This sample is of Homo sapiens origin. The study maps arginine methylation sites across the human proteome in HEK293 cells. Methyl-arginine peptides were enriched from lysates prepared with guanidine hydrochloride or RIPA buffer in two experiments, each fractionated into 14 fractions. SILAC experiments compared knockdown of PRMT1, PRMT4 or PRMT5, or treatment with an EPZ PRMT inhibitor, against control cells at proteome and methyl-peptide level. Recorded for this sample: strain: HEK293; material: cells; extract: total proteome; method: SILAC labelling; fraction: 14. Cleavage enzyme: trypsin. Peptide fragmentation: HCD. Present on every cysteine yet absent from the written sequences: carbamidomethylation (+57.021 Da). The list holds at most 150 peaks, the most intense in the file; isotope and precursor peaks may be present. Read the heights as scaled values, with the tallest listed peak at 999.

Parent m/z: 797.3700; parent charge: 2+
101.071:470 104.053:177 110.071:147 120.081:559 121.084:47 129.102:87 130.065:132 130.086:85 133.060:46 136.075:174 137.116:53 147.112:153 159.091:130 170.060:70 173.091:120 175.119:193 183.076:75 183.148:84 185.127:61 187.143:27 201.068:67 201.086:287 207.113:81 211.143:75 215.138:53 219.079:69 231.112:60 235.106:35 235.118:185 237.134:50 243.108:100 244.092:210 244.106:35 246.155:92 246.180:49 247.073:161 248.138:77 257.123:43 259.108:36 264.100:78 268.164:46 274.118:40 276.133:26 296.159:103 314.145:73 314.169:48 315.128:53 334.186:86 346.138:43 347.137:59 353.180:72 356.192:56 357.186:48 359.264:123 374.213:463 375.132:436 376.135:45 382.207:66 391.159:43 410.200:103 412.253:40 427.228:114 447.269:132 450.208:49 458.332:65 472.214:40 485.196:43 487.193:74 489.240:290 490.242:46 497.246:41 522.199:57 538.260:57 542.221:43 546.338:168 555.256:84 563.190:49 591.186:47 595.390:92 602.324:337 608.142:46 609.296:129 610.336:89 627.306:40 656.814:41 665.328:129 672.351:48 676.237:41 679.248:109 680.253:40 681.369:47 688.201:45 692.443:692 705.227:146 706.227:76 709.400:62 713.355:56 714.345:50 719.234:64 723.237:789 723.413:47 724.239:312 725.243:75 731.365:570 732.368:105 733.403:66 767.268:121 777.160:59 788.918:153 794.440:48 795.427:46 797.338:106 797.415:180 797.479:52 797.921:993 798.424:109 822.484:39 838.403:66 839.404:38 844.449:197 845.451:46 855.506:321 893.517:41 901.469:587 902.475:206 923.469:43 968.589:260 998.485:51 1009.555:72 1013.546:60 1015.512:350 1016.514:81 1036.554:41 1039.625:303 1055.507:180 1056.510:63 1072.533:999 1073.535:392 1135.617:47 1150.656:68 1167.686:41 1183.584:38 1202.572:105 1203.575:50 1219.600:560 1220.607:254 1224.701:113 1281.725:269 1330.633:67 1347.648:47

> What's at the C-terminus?
Arginine, written R.

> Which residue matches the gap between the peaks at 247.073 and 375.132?
A gap of 128.059 fits glutamine (Q), residue mass 128.059.

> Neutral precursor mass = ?
1592.725 Da [(m/z − 1.00728) × 2].

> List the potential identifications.
MDQFGNGLEIDQAR - high

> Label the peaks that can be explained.
y1 175.119; y2 246.155; y3 374.213; y4 489.240; y5 602.324; y6 731.365; y7 844.449; y8 901.469; y9 1015.512; y10 1072.533; y11 1219.600; y12 1347.648; b2 247.073; b3 375.132; b4 522.199; y3-NH3 357.186; y4-NH3 472.214; y6-H2O 713.355; y6-NH3 714.345; y9-NH3 998.485; y10-NH3 1055.507; y11-NH3 1202.572; y12-NH3 1330.633; y12-H2O 2+ 665.328; b6-NH3 676.237; a2 219.079; a3 347.137; internal DQ 244.092; internal QF-CO 248.138; internal QF 276.133; internal DQA 315.128; internal DQF 391.159; Imm-Q 101.071; Imm-M 104.053; Imm-F 120.081; Imm-F 13C 121.084; b3 13C 376.135; y4 13C 490.242; y6 13C 732.368; y7 13C 845.451; y8 13C 902.475; y9 13C 1016.514; y10-NH3 13C 1056.510; y10 13C 1073.535; y11-NH3 13C 1203.575; y11 13C 1220.607

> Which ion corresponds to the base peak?
Peak m/z 1072.533 -> y10: the last 10 residues (GNGLEIDQAR), charge 1+.

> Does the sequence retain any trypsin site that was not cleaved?
Missed cleavages: none.

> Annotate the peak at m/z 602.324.
The signal at m/z 602.324 corresponds to y5, namely the last 5 residues (IDQAR), charge 1+.

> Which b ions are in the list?
b2, b3 and b4.